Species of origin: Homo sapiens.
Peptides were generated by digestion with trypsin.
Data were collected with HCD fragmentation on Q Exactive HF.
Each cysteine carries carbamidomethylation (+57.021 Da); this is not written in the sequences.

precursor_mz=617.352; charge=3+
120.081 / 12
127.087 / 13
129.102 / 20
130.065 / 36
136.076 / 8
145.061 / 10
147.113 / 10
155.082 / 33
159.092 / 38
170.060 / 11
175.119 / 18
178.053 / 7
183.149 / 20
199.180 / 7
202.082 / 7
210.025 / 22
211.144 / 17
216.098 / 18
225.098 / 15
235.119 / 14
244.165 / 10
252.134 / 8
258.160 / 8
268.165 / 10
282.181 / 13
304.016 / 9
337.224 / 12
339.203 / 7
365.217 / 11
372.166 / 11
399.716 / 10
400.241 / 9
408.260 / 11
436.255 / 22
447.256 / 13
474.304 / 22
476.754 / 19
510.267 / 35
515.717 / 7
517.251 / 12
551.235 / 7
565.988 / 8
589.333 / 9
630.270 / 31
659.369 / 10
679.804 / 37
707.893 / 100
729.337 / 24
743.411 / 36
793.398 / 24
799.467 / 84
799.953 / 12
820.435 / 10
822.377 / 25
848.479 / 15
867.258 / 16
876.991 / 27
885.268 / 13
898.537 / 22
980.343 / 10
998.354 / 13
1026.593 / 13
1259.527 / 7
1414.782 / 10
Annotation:
| m/z | ion |
|---|---|
| 175.119 | y1 |
| 474.304 | y4 |
| 589.333 | y5 |
| 799.467 | y7 |
| 400.241 | y7^2 |
| 898.537 | y8 |
| 1026.593 | y9 |
| 659.369 | y12^2 |
| 1414.782 | y13 |
| 707.893 | y13^2 |
| 743.411 | y14^2 |
| 799.953 | y15^2 |
| 848.479 | y16^2 |
| 565.988 | y16^3 |
| 876.991 | y17^2 |
| 155.082 | b2 |
| 252.134 | b3 |
| 365.217 | b4 |
| 436.255 | b5 |
| 476.754 | b10^2 |
| 127.087 | a2 |
| 337.224 | a4 |
| 408.260 | a5 |
| 183.149 | PL-CO internal |
| 211.144 | PL internal |
| 235.119 | PH internal |
| 268.165 | GPL internal |
| 282.181 | PLA internal |
| 339.203 | GPLA internal |
| 517.251 | PGPHQ internal |
Sequence: PGPLAPGPHQVPLDLVSR (very high, 99%)
Modified residues: none
Molecular formula: C84H136N24O23
Calculated mass: 1849.0210 Da
Intensity explained: 53%
Bonds covered: 12 of 17
From protein: Interleukin-17B (IL17B, Q9UHF5)
Position in protein: 35-52